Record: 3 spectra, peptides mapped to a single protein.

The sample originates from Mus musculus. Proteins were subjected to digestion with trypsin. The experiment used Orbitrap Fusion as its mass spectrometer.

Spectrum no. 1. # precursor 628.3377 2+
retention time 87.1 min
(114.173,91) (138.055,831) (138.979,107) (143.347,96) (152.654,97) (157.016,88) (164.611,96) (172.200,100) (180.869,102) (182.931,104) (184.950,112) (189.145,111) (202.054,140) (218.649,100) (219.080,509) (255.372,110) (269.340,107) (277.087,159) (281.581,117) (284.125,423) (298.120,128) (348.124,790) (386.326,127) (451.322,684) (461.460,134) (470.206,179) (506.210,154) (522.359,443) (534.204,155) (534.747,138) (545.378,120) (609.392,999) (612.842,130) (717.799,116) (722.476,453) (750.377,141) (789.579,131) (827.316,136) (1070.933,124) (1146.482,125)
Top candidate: AM[+15.9949]EWISAK[+304.2071] - 99%
Identified fragments: 451.322 [y1]; 522.359 [y2]; 609.392 [y3]; 722.476 [y4]; 219.080 [b2]; 348.124 [b3]; 534.204 [b4]; 284.125 [b3-CH4SO]; 470.206 [b4-CH4SO]; 506.210 [a4]; 277.087 [int. M[+15.9949]E]

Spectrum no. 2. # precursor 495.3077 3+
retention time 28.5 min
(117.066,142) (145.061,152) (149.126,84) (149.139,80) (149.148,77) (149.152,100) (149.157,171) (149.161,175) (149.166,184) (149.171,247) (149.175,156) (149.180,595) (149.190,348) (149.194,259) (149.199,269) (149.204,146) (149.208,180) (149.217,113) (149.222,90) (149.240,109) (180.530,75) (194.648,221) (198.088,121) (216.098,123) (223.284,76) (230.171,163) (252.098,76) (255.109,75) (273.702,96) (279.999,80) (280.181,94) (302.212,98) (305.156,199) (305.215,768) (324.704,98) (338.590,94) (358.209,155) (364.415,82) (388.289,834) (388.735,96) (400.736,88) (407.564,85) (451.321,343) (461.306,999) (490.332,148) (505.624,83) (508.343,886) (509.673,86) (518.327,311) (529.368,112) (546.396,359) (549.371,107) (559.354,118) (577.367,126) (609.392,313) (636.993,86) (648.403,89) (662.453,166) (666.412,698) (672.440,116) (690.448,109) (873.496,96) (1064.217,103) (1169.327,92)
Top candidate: LK[+304.2071]GSQGTGK[+304.2071] - 99%
Identified fragments: 451.321 [y1]; 508.343 [y2]; 609.392 [y3]; 666.412 [y4]; 546.396 [b2]; 273.702 [b2^2]; 302.212 [b3^2]; 690.448 [b4]; 490.332 [y2-H2O]; 648.403 [y4-H2O]; 324.704 [y4-H2O^2]; 388.735 [y5-H2O^2]; 529.368 [b2-NH3]; 672.440 [b4-H2O]; 662.453 [a4]; 198.088 [int. GTG-H2O]; 216.098 [int. GTG]; 559.354 [int. K[+304.2071]GS-H2O]; 577.367 [int. K[+304.2071]GS]; 305.215 [tag ion]

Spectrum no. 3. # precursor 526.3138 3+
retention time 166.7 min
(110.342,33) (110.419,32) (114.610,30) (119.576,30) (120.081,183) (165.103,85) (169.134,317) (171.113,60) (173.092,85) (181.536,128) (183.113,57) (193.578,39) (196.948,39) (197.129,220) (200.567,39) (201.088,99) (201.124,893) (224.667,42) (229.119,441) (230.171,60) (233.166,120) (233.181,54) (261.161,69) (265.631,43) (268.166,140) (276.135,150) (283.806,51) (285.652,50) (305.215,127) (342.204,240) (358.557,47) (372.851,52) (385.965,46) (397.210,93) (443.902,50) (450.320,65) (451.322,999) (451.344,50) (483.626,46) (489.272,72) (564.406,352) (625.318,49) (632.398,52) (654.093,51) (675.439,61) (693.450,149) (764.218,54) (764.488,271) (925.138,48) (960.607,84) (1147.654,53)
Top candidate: DLLFQPVAELK[+304.2071] - 99%
Identified fragments: 451.322 [y1]; 564.406 [y2]; 693.450 [y3]; 764.488 [y4]; 960.607 [y6]; 229.119 [b2]; 342.204 [b3]; 489.272 [b4]; 675.439 [y3-H2O]; 201.124 [a2]; 169.134 [int. PV-CO]; 171.113 [int. VA]; 173.092 [int. AE-CO]; 197.129 [int. PV]; 201.088 [int. AE]; 233.166 [int. LF-CO]; 261.161 [int. LF]; 268.166 [int. PVA]; 276.135 [int. FQ]; 397.210 [int. PVAE]; 120.081 [immonium F]; 305.215 [tag ion]

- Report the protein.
  ATP-dependent 6-phosphofructokinase, platelet type (Pfkp, Q9WUA3).

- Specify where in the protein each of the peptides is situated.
  AMEWISAK (692-699), LKGSQGTGK (700-708), DLLFQPVAELK (725-735).

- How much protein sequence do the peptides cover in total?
  The protein has 784 residues and they cover 28 of them (4%).